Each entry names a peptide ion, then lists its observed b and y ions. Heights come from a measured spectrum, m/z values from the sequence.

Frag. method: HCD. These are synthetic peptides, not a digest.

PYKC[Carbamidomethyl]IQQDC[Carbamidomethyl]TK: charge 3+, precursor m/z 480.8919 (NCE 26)
147.113 7 y1
248.160 7 y2
261.123 7 b2
331.670 3 b5^2
395.699 7 b6^2
408.191 17 y3
517.242 10 b8^2
523.218 24 y4
549.249 7 b4
590.776 48 y9^2
651.277 45 y5
672.308 100 y10^2
779.335 17 y6
892.419 7 y7
1052.450 14 y8

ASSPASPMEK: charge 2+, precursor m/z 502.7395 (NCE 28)
147.113 6 y1
159.076 7 b2
276.155 2 y2
343.161 2 b4
380.189 100 y7^2
407.196 1 y3
423.705 30 y8^2
504.249 19 y4
591.281 29 y5
662.318 26 y6
759.371 56 y7
846.403 16 y8
933.435 3 y9

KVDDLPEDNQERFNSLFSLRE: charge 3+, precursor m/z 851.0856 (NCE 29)
148.060 18 y1
228.171 12 b2
343.198 15 b3
458.225 12 b4
571.309 12 b5
634.841 6 y10^2
651.346 3 y5
763.392 6 y12^2
820.413 41 y13^2
877.926 12 y14^2
912.431 3 b8
942.448 6 y15^2
990.974 100 y16^2
1047.516 50 y17^2
1105.030 29 y18^2
1154.532 9 b10
1162.543 62 y19^2
1212.077 35 y20^2

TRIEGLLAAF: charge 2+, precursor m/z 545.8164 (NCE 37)
166.086 100 y1
237.123 35 y2
258.156 4 b2
308.160 1 y3
335.698 4 b6^2
392.240 2 b7^2
500.283 12 b4
557.304 14 b5
670.388 87 b6
783.472 83 b7
854.509 70 b8
925.547 20 b9

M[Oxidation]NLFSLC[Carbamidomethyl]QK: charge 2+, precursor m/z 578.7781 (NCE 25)
147.113 7 y1
262.086 59 b2
275.171 7 y2
375.170 61 b3
435.202 21 y3
448.239 1 y7^2
522.238 9 b4
548.286 15 y4
609.270 2 b5
635.318 62 y5
722.354 2 b6
782.387 100 y6
882.385 1 b7
895.471 33 y7
1009.514 9 y8

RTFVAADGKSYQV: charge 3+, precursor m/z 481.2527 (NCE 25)
118.086 20 y1
252.650 4 b4^2
288.169 16 b5^2
323.687 6 b6^2
405.224 32 b3
504.293 72 b4
517.275 5 b10^2
575.330 100 b5
598.807 16 b11^2
646.367 34 b6
662.836 12 b12^2
681.357 15 y6
761.394 7 b7
796.384 18 y7
818.416 4 b8
867.421 12 y8
938.458 3 y9

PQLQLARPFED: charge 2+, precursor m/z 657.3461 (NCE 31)
134.045 3 y1
226.119 100 b2
263.087 2 y2
339.203 28 b3
404.245 2 b7^2
410.156 1 y3
452.772 1 b8^2
467.261 13 b4
507.209 15 y4
526.306 3 b9^2
580.345 5 b5
590.827 10 b10^2
608.820 1 y10^2
651.382 3 b6
663.310 12 y5
734.347 25 y6
807.484 12 b7
847.431 26 y7
975.489 28 y8
1088.573 59 y9
1216.632 9 y10

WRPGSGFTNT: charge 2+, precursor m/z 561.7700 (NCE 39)
120.066 31 y1
234.108 19 y2
321.161 9 b6^2
335.156 3 y3
343.188 100 b2
394.696 7 b7^2
445.219 7 b8^2
497.262 5 b4
584.294 9 b5
641.315 78 b6
780.352 5 y8
788.384 48 b7
889.432 19 b8
936.453 2 y9
1003.474 10 b9

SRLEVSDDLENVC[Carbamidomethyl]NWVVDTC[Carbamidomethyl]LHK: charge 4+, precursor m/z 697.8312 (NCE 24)
147.113 4 y1
244.140 2 b2
284.172 4 y2
329.671 2 y5^2
336.687 5 b6^2
357.224 2 b3
394.201 4 b7^2
397.256 2 y3
436.718 2 y7^2
451.714 25 b8^2
486.267 15 b4
508.256 11 b9^2
510.911 3 y12^3
548.926 3 y13^3
557.286 3 y4
572.778 7 b10^2
579.292 2 y9^2
585.336 27 b5
591.940 6 y14^3
629.634 6 y15^3
629.799 9 b11^2
636.314 9 y10^2
658.334 7 y5
672.367 12 b6
679.333 10 b12^2
716.329 81 y11^2
765.863 24 y12^2
773.361 14 y6
787.394 17 b7
822.885 75 y13^2
872.429 28 y7
887.406 57 y14^2
902.421 100 b8
943.948 4 y15^2
958.944 3 b16^2
971.498 16 y8
1001.461 3 y16^2
1015.505 29 b9
1144.548 10 b10
1157.577 4 y9
1258.591 5 b11
1271.620 4 y10
1431.651 4 y11

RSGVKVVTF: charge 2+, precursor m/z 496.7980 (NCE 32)
166.086 37 y1
264.666 3 b5^2
267.134 100 y2
314.200 45 b6^2
363.735 43 b7^2
366.202 5 y3
414.259 28 b8^2
528.325 54 b5
627.394 68 b6
726.462 85 b7
827.510 8 b8